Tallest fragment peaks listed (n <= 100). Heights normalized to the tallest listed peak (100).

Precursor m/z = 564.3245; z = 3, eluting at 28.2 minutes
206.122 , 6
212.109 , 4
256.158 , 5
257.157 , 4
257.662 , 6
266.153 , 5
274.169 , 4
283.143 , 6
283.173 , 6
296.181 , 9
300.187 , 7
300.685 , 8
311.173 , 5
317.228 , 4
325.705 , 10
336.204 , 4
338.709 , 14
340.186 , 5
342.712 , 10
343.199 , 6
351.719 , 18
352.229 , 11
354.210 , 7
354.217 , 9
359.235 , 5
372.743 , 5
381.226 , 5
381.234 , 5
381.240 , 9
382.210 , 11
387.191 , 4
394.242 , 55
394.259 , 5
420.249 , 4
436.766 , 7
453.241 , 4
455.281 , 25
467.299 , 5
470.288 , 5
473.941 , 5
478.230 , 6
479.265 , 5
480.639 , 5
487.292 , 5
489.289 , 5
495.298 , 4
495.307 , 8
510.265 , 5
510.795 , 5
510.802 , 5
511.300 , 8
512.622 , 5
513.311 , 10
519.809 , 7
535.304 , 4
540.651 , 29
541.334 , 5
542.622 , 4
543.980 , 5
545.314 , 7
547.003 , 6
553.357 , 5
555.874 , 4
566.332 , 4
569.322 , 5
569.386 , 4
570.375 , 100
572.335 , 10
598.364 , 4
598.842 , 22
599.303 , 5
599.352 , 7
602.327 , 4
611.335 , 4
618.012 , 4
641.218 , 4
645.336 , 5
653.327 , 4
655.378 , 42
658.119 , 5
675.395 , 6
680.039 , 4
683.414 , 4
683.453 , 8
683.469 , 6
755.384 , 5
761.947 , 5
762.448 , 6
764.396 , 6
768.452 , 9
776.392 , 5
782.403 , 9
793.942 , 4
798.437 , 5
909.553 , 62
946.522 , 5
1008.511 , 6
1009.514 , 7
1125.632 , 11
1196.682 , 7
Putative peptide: APNVLASEPEIPKGIR
Confidence in the match: near certain
Modified residues: none | Theoretical neutral mass: 1689.9414 Da | Error: +6.1 ppm | Intensity explained: 43% | Backbone bonds with an ion: 9 of 15 | Observed mass: 1689.952 Da | Residues whose order the peaks leave open: A1-P2, P9-E10, P12-R16
What each peak is:
b3 283.143
PNV internal 311.173
PEI internal 340.186
a4 354.217
b4 382.210
y8++ 455.281
a5 467.299
b5 495.298
y9-H2O++ 510.795
y9-NH3++ 511.300
y9++ 519.809
y5-NH3 553.357
b6 566.332
y5 570.375
y11++ 598.842
y12++ 655.378
y6 683.453
y14++ 761.947
y14++ M+1 762.448
b8-H2O 764.396
b8 782.403
y8 909.553
b10 1008.511
b10 M+1 1009.514
y10 1125.632
y11 1196.682

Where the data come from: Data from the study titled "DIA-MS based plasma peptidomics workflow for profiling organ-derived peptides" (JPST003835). The analysed material came from Mus musculus. Experimental condition: material: liver; extract: endogenous peptide extract. Protease digestion: not performed. Mass spectrometer used: timsTOF HT.